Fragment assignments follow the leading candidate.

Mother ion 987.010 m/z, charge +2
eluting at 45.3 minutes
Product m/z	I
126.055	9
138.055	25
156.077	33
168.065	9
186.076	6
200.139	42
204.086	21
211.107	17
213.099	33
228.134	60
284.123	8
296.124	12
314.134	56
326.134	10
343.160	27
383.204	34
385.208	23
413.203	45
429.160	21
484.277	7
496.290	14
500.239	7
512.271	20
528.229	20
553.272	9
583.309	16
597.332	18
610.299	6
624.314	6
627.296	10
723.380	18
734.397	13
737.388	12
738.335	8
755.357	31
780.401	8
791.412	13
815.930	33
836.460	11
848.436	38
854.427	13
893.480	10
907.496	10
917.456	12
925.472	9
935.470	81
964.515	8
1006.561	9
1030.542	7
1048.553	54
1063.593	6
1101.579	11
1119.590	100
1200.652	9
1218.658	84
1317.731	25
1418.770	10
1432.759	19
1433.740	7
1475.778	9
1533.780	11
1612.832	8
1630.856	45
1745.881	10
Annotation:
y1: 156.08
y2: 213.10
y4: 383.20
y5: 496.29
y6: 597.33
y7: 734.40
y8: 791.41
y9: 848.44
y10: 935.47
y11: 1048.55
y12: 1119.59
y13: 1218.66
y14: 1317.73
y15: 1432.76
y17: 1630.86
y17^2: 815.93
y18: 1745.88
b2: 228.13
b3: 343.16
b7: 755.36
b8: 854.43
b9: 925.47
y10-H2O: 917.46
y11-H2O: 1030.54
y12-H2O: 1101.58
y13-H2O: 1200.65
y17-H2O: 1612.83
b2-NH3: 211.11
b3-NH3: 326.13
b7-NH3: 738.34
a2: 200.14
int DPT-H2O: 296.12
int DPT: 314.13
int DVVA: 385.21
int PTDV: 413.20
int DPTD: 429.16
int PTDVV: 512.27
int PTDVVA: 583.31
Interpretation: NLDPTDVVALSGGHTIGLGH - 99%
Chemical formula: C85H137N25O29 | Matched intensity: 80% | Backbone bonds with an ion: 16 of 19 | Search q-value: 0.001 | Protein match: Peroxidase (OLEA9_A080479, A0A8S0PG50) | Location: 212-231 | Stretches of unproven order: N1-L2, P4-T5, G17-L18

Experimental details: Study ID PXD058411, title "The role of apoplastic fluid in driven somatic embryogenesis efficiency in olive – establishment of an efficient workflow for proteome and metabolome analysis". The sample was prepared from Olea europaea subsp. europaea. The sample: strain: cultivar Galega vulgar, embryogenic line; material: conditioned culture medium (secretome). Proteolysis was carried out with trypsin. Spectra were acquired on Orbitrap Exploris 240.